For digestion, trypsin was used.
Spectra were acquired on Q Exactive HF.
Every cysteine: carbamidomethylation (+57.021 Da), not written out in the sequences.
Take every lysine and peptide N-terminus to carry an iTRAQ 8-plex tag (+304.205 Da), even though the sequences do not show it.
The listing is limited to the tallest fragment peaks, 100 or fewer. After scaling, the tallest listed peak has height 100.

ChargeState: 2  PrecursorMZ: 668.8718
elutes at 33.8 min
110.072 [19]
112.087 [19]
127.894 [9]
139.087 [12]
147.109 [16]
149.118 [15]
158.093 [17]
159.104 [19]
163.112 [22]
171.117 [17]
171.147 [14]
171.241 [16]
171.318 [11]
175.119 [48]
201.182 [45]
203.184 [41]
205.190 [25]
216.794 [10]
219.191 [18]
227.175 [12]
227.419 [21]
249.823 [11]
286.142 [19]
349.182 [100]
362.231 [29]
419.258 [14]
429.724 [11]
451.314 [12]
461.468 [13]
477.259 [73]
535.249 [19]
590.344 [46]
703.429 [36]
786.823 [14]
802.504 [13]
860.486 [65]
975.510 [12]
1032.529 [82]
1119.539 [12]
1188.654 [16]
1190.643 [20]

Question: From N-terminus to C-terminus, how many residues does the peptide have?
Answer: 10 residues in total.

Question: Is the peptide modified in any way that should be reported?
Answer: No, none to report.

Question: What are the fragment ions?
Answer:
ion	m/z
Imm-R-NH3	112.087
y1-NH3	158.093
y1	175.119
int LI	227.175
int VAD	286.142
y3	349.182
b1	362.231
b2	477.259
y5	535.249
b3	590.344
b4	703.429
b5	802.504
y8	860.486
y9	975.510

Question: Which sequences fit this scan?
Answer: GDLIVADSSR, almost certain

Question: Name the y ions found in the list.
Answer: y1, y3, y5, y8 and y9.

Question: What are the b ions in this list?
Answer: b1, b2, b3, b4 and b5.

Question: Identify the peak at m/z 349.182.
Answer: What appears at m/z 349.182 is y3, namely the last 3 residues (SSR), charge 1+.